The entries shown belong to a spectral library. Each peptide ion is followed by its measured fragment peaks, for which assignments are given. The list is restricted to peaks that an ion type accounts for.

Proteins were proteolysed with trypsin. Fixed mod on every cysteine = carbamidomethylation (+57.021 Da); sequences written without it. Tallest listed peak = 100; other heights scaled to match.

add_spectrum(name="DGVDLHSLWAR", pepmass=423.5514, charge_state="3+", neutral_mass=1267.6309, mz=[88.040,110.072,129.102,145.061,157.097,159.092,173.056,173.128,175.119,187.108,201.124,208.108,215.103,223.156,225.098,244.130,246.157,251.150,272.125,338.181,366.178,376.204,385.209,432.236,432.746,441.753,453.209,490.261,499.265,545.322,548.794,577.313,632.352,769.412], relInt=[32,67,44,32,6,20,27,10,35,10,31,8,4,8,6,4,20,20,13,6,21,35,99,34,9,24,4,14,72,25,11,12,100,31], assignment=["a1","immonium H","internal-GV-CO","a2","internal-GV","immonium W","b2","internal-SL-CO","y1","internal-VD-CO","internal-SL","y3-NH3++","internal-VD","internal-LH-CO","internal-HS","a3","y2","internal-LH","b3","internal-LHS","internal-DLH","y6-H2O++","y6++","y3","y7-H2O++","y7++","internal-DLHS","y8-H2O++","y8++","y4","y9++","y10++","y5","y6"])
Confidence: 0.99

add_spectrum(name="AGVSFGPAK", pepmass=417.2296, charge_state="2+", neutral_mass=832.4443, mz=[70.066,72.081,84.081,101.071,120.081,129.066,129.102,130.086,147.113,200.139,201.123,218.149,226.118,228.134,315.202,372.224,408.226,519.292,606.323], relInt=[18,100,19,12,25,15,45,10,26,5,5,3,5,9,15,22,2,16,40], assignment=["immonium P","immonium V","immonium K-NH3","a2","immonium F","b2","y1-H2O","y1-NH3","y1","a3","y2-NH3","y2","internal-GPA","b3","y3","y4","precursor-H2O++","y5","y6"])
Confidence: 0.99

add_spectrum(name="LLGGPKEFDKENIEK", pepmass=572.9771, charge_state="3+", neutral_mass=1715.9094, mz=[120.081,129.102,130.086,147.112,199.180,226.154,227.176,258.144,276.154,283.174,380.712,497.586,503.278,535.278,632.323,664.842,688.858,717.363,736.868,745.877,760.417,793.907,802.418,875.432,1022.504,1151.549], relInt=[9,19,9,15,66,11,14,7,8,2,3,3,3,12,6,3,9,7,9,100,7,2,29,4,5,6], assignment=["immonium F","y1-H2O","y1-NH3","y1","a2","internal-PK","b2","y2-H2O","y2","internal-GPK","y6++","y13+++","y4","y14+++","y5","b12++","y11++","y12++","y13-H2O++","y13++","y6","y14-NH3++","y14++","y7","y8","y9"])
Confidence: 0.99

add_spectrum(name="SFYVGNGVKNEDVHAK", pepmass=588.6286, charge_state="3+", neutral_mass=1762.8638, mz=[129.102,130.087,136.076,147.113,207.113,209.103,218.150,229.094,235.107,235.144,237.135,263.139,283.142,311.136,398.171,454.277,548.789,625.313,625.812,634.323,675.347,683.857,756.880,765.388,812.387,940.485,1096.567,1267.630], relInt=[19,4,32,9,100,2,7,3,22,14,3,5,4,2,7,12,3,2,4,31,3,28,8,46,8,10,2,5], assignment=["y1-H2O","y1-NH3","immonium Y","y1","a2","internal-HA","y2","internal-GNG","b2","internal-YV-CO","internal-VH","internal-YV","internal-FY-CO","internal-FY","b3","y4","y10++","y12-H2O++","y12-NH3++","y12++","y13-NH3++","y13++","y14-NH3++","y14++","y7","y8","y10","y12"])
Confidence: 0.99

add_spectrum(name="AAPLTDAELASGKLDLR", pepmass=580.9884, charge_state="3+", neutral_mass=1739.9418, mz=[143.081,175.119,288.203,533.629,533.963,627.298,644.347,694.871,751.418,788.462,799.944,859.503,972.576], relInt=[18,42,100,35,38,16,16,80,35,31,17,23,16], assignment=["b2","y1","y2","y15+++","y15+++ isotope","internal-PLTDAE","y12++","y13++","y14++","y7","y15++","y8","y9"])
Confidence: 0.99